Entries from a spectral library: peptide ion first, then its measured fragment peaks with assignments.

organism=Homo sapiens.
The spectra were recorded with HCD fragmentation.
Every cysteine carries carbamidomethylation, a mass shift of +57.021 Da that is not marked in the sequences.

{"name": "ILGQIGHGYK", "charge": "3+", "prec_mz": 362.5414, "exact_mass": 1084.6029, "peakList": [[101.071,34,"Imm-Q"],[110.072,49,"Imm-H"],[120.081,35],[129.066,26],[129.102,63,"y1-H2O"],[130.086,28,"y1-NH3"],[136.076,19,"Imm-Y"],[141.066,16],[141.102,28],[143.118,23],[144.081,23],[147.113,45,"y1"],[152.034,12],[155.081,18],[157.133,20],[169.061,46],[169.097,13],[171.113,24],[175.119,31],[186.087,93],[195.088,31],[197.129,18],[199.181,88,"a2"],[221.454,17],[227.175,13,"b2"],[252.109,21,"int. GHG"],[255.146,13],[272.173,17],[299.170,24,"int. LGQ"],[303.098,10],[308.172,11,"int. IGH"],[309.185,21],[310.177,25,"y2"],[326.711,74],[327.204,30],[345.207,15],[365.194,10,"int. IGHG"],[367.197,54,"y3"],[385.256,24],[392.708,21],[393.203,44,"y7-NH3++"],[412.706,12],[415.173,13,"int. GHGY"],[421.712,12,"y8-NH3++"],[430.223,16,"y8++"],[476.224,11],[486.246,9,"y4-H2O"],[493.251,9],[498.340,18],[500.264,9],[504.256,30,"y4"],[526.241,33],[528.255,15],[550.273,10],[555.361,100],[561.278,96,"y5"],[579.339,9],[652.413,13],[656.348,12],[674.362,79,"y6"],[713.333,9],[785.399,14,"y7-NH3"],[842.421,10,"y8-NH3"],[859.443,44,"y8"]]}
Confidence: 0.99

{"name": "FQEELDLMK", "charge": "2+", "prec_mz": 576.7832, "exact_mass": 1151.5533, "peakList": [[110.072,3],[120.081,100,"Imm-F"],[129.102,15,"y1-H2O"],[130.086,5,"y1-NH3"],[134.994,73],[136.076,10],[147.113,12,"y1"],[165.103,34],[166.966,14],[173.092,2],[175.119,5],[187.144,2],[199.181,4],[201.087,2],[201.124,3],[219.149,2],[241.081,2],[242.082,7],[250.988,2],[255.019,5],[258.160,2],[259.110,12,"b2-NH3"],[276.135,27,"b2"],[278.154,9,"y2"],[284.010,3],[294.952,2],[299.064,2],[306.993,2],[344.913,2],[348.189,2],[355.069,13],[364.937,2],[379.949,2],[391.238,12,"y3"],[404.010,2],[405.176,5,"b3"],[405.227,2],[421.961,3],[453.235,2],[454.974,8],[464.943,2],[469.193,7],[487.203,3,"int. EELD"],[494.244,14,"y8-H2O++"],[506.265,9,"y4"],[558.237,2],[559.263,2],[565.311,5],[568.274,2,"parent-NH3++"],[597.250,2],[598.237,6],[600.289,5],[619.348,7,"y5"],[678.396,7],[679.389,2],[710.346,2],[748.395,12,"y6"],[766.396,2],[806.454,3],[835.420,2],[859.422,10,"y7-H2O"],[877.432,51,"y7"],[988.471,21,"y8-NH3"],[1005.493,5,"y8"]]}
Confidence: 0.99

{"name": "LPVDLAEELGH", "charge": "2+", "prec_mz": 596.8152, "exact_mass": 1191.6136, "peakList": [[110.072,11,"Imm-H"],[120.082,16],[156.078,26,"y1"],[169.134,25,"int. PV-CO"],[175.120,2],[183.150,16,"a2"],[187.109,27,"int. VD-CO"],[195.089,3,"y2-H2O"],[197.129,14,"int. PV"],[201.124,4,"int. DL-CO"],[211.145,22,"b2"],[213.099,22,"y2"],[215.104,24,"int. VD"],[221.096,5],[229.120,3,"int. DL"],[233.166,43],[261.161,28],[263.104,7],[304.203,2],[310.214,3,"b3"],[312.156,24,"int. PVD"],[326.184,11,"y3"],[328.188,3,"int. VDL"],[330.131,2,"int. AEE"],[336.124,3],[362.172,6],[376.189,100],[397.248,5,"a4"],[425.242,18,"b4"],[429.200,2,"int. DLAE"],[437.215,3,"y4-H2O"],[443.215,2,"int. LAEE"],[447.262,15],[455.227,6,"y4"],[475.258,4],[496.280,5,"int. PVDLA"],[510.331,5,"a5"],[529.347,2],[531.271,3,"y10-H2O++"],[538.329,2,"b5"],[539.782,4],[540.276,42,"y10++"],[558.244,4],[566.260,4,"y5-H2O"],[584.270,10,"y5"],[588.310,3,"parent-NH3++"],[600.388,2],[625.321,3,"int. PVDLAE"],[654.322,2],[655.308,24,"y6"],[671.322,3],[728.348,3],[754.368,4],[768.393,13,"y7"],[818.462,3],[865.408,4,"y8-H2O"],[867.449,4,"b8"],[882.433,3],[883.420,43,"y8"],[924.473,2],[965.524,3],[981.513,2],[982.489,24,"y9"],[1079.544,8,"y10"]]}
Confidence: 0.99

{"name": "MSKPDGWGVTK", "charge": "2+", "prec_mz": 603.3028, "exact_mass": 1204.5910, "peakList": [[101.006,3],[101.071,3],[104.053,8,"Imm-M"],[110.072,6],[120.081,3],[129.102,100,"y1-H2O"],[130.086,10,"y1-NH3"],[131.081,2],[136.075,3],[146.063,4],[147.113,15,"y1"],[159.076,2],[159.092,2,"Imm-W"],[166.061,2],[167.082,2],[173.129,3,"int. VT-CO"],[185.092,2,"int. PD-CO"],[185.165,2],[191.085,6,"a2"],[198.124,6,"int. SK-H2O"],[201.123,2,"int. VT"],[212.103,2],[213.088,3,"int. PD"],[213.160,5],[216.134,29,"int. SK"],[226.119,6],[230.150,3,"y2-H2O"],[248.160,12,"y2"],[270.109,2,"int. PDG"],[278.153,5],[318.178,5],[326.244,4],[347.176,2,"b3"],[391.236,2],[400.201,3,"int. GWGV"],[404.251,7,"y4"],[417.249,3],[428.194,3],[430.222,4,"y8++"],[456.190,2,"int. PDGW"],[479.154,2],[485.755,2,"y9-NH3++"],[494.165,3],[494.267,14,"y9++"],[513.207,4,"int. PDGWG"],[537.782,3,"y10++"],[584.281,7],[590.331,2,"y5"],[593.782,2],[594.284,5],[612.279,8,"int. PDGWGV"],[632.368,2],[647.352,13,"y6"],[657.222,3],[713.323,3],[740.377,3],[762.378,6,"y7"],[799.397,3],[841.423,5,"y8-H2O"],[859.431,74,"y8"],[987.528,4,"y9"],[988.519,2],[1074.560,6,"y10"],[1084.516,4]]}
Confidence: 0.99

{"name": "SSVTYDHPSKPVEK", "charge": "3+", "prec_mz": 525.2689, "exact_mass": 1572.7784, "peakList": [[110.072,37,"Imm-H"],[128.107,5],[129.067,36],[129.103,33,"y1-H2O"],[130.087,11,"y1-NH3"],[136.076,7,"Imm-Y"],[147.077,38,"a2"],[147.114,18,"y1"],[156.078,6],[159.114,14],[164.118,4],[169.135,12,"int. PV-CO"],[173.129,11,"int. VT-CO"],[175.073,42,"b2"],[197.130,10,"int. PV"],[201.124,16,"int. VT"],[213.993,21],[225.099,11,"int. DH-CO"],[228.135,5],[235.120,16,"int. HP"],[237.124,24,"int. TY-CO"],[240.136,12],[253.095,24,"int. DH"],[255.021,19],[256.132,33,"b3-H2O"],[258.147,30,"y2-H2O"],[265.120,4,"int. TY"],[276.157,11,"y2"],[313.188,16,"int. PSK"],[326.173,18,"int. PVE"],[344.186,3],[375.187,4,"b4"],[380.145,4],[398.147,7],[409.955,14],[416.157,12,"int. YDH"],[444.155,4],[454.268,5,"y4-H2O"],[455.971,11],[461.265,5,"y8++"],[472.280,62,"y4"],[478.973,4],[489.212,22],[496.998,13],[509.310,5,"int. PSKPV"],[517.208,25,"int. TYDH"],[588.283,6],[598.265,5],[600.385,5],[616.275,4],[638.356,17,"int. PSKPVE"],[650.835,32,"y11++"],[656.366,10],[685.300,4],[687.407,11,"y6"],[700.373,14,"y12++"],[718.236,4],[766.453,16,"y7-H2O"],[767.448,4],[784.462,100,"y7"],[921.506,5],[1036.555,4,"y9"],[1053.527,4],[1249.206,4]]}
Confidence: 0.99

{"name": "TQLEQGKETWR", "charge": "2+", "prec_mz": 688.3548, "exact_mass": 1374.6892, "peakList": [[113.838,3],[119.082,26],[120.081,4],[129.103,23],[136.076,8],[147.114,7],[161.586,5],[173.129,8],[175.120,28,"y1"],[195.078,14],[197.132,5],[201.124,7],[212.103,12,"b2-H2O"],[215.141,5,"int. LE-CO"],[230.115,100,"b2"],[235.512,4],[243.135,6,"int. LE"],[248.160,7],[303.603,5],[315.043,6],[343.021,6],[343.198,30,"b3"],[361.025,7],[361.201,9,"y2"],[444.228,6],[462.246,30,"y3"],[527.861,6],[573.799,24,"y9++"],[591.292,28,"y4"],[592.287,8,"b10-H2O++"],[628.814,9],[661.835,7],[662.323,11],[672.351,7],[684.147,7],[719.392,9,"y5"],[739.660,7],[770.475,7],[776.407,67,"y6"],[887.437,26,"y7-NH3"],[904.464,51,"y7"],[945.063,7],[1033.513,75,"y8"],[1146.593,84,"y9"]]}
Confidence: 0.99